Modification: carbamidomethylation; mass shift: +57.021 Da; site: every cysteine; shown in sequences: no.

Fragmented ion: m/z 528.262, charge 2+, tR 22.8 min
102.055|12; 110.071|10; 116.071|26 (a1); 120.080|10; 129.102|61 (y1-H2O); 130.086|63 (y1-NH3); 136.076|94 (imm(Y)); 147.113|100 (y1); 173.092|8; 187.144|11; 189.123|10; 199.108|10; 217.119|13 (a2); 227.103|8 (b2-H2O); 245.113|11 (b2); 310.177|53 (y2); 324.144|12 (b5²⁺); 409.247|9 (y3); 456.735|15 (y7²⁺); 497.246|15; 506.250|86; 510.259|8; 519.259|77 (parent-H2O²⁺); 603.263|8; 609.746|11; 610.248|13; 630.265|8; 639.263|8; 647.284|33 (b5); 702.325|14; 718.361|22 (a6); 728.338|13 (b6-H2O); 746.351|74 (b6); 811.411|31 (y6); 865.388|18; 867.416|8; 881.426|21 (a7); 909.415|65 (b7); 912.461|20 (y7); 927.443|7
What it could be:
- [Acetyl]-TTMRDVYK [confident]
Chemical formula: C45H74N12O15S | Backbone bonds with an ion: 5 of 7 | Taxon: Homo sapiens | Measured neutral mass: 1054.509 Da

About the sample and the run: Material from Homo sapiens was analysed. Protein cleavage by trypsin. The peptide ions were fragmented by HCD.